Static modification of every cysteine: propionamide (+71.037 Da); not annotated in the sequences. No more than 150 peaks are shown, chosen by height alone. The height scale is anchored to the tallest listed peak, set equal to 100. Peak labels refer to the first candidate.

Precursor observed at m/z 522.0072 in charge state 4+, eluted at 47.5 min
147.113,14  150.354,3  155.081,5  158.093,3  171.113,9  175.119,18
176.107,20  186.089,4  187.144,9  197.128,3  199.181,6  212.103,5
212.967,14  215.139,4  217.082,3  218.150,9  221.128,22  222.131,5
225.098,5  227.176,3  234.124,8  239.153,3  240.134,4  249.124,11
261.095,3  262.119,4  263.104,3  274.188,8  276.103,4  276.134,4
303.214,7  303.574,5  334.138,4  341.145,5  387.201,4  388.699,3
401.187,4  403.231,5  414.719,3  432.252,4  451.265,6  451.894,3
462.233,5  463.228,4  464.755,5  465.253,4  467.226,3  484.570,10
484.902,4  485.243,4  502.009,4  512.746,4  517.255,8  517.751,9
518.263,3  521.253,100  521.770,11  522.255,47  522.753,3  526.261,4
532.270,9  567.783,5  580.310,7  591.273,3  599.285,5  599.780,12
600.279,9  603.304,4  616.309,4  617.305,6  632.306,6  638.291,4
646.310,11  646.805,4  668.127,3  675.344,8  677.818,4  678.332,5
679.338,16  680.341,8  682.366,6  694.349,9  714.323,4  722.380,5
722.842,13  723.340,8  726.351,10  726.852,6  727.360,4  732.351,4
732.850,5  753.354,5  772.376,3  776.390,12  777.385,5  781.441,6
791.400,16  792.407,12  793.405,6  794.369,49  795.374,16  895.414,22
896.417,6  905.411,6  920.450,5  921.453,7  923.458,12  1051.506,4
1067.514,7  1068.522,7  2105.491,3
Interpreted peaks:
175.12	y1 +R
303.21	y2 +K
432.25	y3 +E
675.34	y5 +NE
776.39	y6 +T
388.70	y6^2
923.46	y7 +F
462.23	y7^2
526.26	y8^2 +Q
599.78	y9^2 +M[Oxidation]
726.35	y12^2 +PGV
484.57	y12^3
517.75	b9^2
158.09	y1-NH3
517.26	y8-H2O^2
567.78	y9-CH4SO^2
694.35	y12-CH4SO^2
239.15	b2-H2O
240.13	b2-NH3
387.20	b3-NH3
616.31	b5-H2O
646.31	b11-H2O^2
401.19	int(PGVM[Oxidation])
484.90	y12^3 isotope
600.28	y9^2 isotope
726.85	y12^2 isotope
Peptide candidates:
* QKFETPGVM[Oxidation]QFTNEEKR, 0.99
Modifications: oxidation on M9
Molecular formula: C90H141N25O30S
Precursor mass error: +0.0 ppm
Backbone bonds with an ion: 9 of 16
Stretches of unproven order: Q1-T5, P6-V8, N13-E14

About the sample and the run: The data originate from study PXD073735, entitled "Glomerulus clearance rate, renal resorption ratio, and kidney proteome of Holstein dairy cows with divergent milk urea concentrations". The analysed material came from Bos taurus. Recorded for this sample: strain: German Holstein; material: kidney cortex and medulla; medium: total mixed ration, 15% crude protein. The proteins were cleaved with trypsin. The mass spectrometer used for acquisition was Q Exactive HF.